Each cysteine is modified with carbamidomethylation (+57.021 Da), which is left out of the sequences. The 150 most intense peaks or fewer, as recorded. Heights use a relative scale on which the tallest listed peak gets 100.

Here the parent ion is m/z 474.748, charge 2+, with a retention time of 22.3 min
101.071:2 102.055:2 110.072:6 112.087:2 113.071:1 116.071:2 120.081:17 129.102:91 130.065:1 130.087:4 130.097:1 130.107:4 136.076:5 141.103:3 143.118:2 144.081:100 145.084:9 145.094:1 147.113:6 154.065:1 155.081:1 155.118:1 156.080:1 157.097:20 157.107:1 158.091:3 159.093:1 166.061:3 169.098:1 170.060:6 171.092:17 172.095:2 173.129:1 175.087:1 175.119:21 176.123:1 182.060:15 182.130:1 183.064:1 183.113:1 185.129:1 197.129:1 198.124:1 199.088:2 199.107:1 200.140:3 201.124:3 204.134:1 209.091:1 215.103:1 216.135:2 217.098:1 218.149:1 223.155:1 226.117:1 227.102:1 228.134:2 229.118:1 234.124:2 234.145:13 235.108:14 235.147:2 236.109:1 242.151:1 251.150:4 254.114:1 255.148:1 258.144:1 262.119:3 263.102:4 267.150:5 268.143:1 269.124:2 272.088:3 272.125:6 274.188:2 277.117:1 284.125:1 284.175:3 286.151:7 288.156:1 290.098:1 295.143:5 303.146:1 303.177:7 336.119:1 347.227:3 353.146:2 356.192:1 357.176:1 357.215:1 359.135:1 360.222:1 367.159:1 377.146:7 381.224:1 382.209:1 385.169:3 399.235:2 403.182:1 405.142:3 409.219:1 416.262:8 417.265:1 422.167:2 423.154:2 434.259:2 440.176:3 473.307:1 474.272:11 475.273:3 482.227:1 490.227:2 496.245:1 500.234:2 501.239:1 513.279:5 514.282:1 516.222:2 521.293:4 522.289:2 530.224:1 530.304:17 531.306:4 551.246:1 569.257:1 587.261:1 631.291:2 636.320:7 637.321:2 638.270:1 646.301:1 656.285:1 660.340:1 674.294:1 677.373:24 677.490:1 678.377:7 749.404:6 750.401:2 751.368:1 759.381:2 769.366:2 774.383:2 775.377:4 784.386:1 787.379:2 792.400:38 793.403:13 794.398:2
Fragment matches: 175.12 [y1] | 303.18 [y2] | 416.26 [y3] | 530.30 [y4] | 677.37 [y5] | 792.40 [y6] | 157.10 [b2] | 272.13 [b3] | 774.38 [b7] | 157.11 [y1-H2O] | 158.09 [y1-NH3] | 286.15 [y2-NH3] | 399.24 [y3-NH3] | 513.28 [y4-NH3] | 660.34 [y5-NH3] | 775.38 [y6-NH3] | 254.11 [b3-H2O] | 129.10 [a2] | 200.14 [int. NL-CO] | 215.10 [int. VD] | 228.13 [int. NL] | 234.12 [int. FN-CO] | 235.11 [int. DF-CO] | 242.15 [int. LQ] | 262.12 [int. FN] | 263.10 [int. DF] | 356.19 [int. NLQ] | 377.15 [int. DFN] | 490.23 [int. DFNL] | 101.07 [immonium Q] | 112.09 [immonium R-NH3] | 120.08 [immonium F] | 159.09 [y1-NH3 iso1] | 176.12 [y1 iso1] | 236.11 [int. DF-CO iso1] | 417.27 [y3 iso1] | 514.28 [y4-NH3 iso1] | 531.31 [y4 iso1] | 678.38 [y5 iso1] | 793.40 [y6 iso1]
Peptide: GVDFNLQR
Assignment confidence: 99%
Also possible: none found
Formula: C41H65N13O13
Intensity explained: 49%
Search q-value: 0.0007

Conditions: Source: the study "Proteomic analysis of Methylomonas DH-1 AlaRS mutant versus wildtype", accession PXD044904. Origin (species): Methylomonas sp. Recorded for this sample: strain: DH-1; material: cells; medium: nitrate mineral salts medium with 20% methane. The digesting enzyme was trypsin. Instrument and fragmentation method: Q Exactive Plus, HCD.